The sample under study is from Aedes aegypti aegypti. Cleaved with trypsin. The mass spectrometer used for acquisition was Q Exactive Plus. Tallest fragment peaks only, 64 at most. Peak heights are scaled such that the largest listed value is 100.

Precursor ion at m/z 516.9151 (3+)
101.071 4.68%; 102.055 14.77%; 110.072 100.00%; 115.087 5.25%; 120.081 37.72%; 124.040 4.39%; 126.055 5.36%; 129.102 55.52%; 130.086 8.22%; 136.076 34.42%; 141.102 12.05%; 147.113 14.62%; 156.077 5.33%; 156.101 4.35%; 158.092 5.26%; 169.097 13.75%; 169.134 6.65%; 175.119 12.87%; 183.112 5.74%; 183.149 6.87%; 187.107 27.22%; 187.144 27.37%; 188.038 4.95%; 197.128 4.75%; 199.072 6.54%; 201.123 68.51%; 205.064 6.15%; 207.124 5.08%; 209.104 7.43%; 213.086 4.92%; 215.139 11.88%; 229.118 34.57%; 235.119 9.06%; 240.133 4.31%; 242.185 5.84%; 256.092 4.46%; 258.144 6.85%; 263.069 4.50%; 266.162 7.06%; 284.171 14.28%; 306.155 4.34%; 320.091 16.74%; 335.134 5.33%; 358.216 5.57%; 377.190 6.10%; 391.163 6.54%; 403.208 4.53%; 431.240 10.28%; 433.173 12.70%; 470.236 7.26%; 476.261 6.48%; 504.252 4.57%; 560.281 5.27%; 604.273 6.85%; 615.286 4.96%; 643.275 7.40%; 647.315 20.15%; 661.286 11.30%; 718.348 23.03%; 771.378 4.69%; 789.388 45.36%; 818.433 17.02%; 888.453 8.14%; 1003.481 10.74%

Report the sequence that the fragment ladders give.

The uncharged mass of the precursor at m/z 516.9151 (3+) is 1547.723 Da.

Beginning at water plus a proton (19.018), read the y ions from the C-terminus:
y1 147.113: +128.095 = K
y2 284.171: +137.058 = H
y3 431.240: +147.069 = F
y4 560.281: +129.041 = E
y5 647.315: +87.034 = S
y6 718.348: +71.033 = A
y7 789.388: +71.040 = A
y8 888.453: +99.065 = V
y9 1003.481: +115.028 = D
The whole peptide (MH+) lies 545.25 above the last y ion, matching an open gap

b ions, from the N-terminus, starting at a proton (1.007):
b2 229.118: +228.111 = perhaps D + L/I, or E + V, or M + P (order unknown)
b(n) 661.286: +432.168 = an open gap

From b 229.118, y 1003.481 and the neutral mass: 317.14 = perhaps M + W (order unknown)

These singly charged ions give only part of the sequence: <gap 228.111><gap 317.14>DVAASEFHK.

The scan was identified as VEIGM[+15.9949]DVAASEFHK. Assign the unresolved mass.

VE weighs 228.111, for the gap of 228.111.
IGM[+15.9949] weighs 317.141, for the gap of 317.14.
Its calculated mass is 1547.729 Da, and the precursor gives 1547.723.

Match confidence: near certain
Peak assignments: 147.113 -> y1 | 284.171 -> y2 | 431.240 -> y3 | 560.281 -> y4 | 647.315 -> y5 | 718.348 -> y6 | 789.388 -> y7 | 888.453 -> y8 | 1003.481 -> y9 | 604.273 -> y11++ | 229.118 -> b2 | 661.286 -> b6 | 129.102 -> y1-H2O | 130.086 -> y1-NH3 | 266.162 -> y2-H2O | 771.378 -> y7-H2O | 643.275 -> b6-H2O | 201.123 -> a2 | 205.064 -> int GM[+15.9949] | 263.069 -> int M[+15.9949]D | 320.091 -> int GM[+15.9949]D | 433.173 -> int IGM[+15.9949]D | 102.055 -> imm. E | 110.072 -> imm. H | 120.081 -> imm. F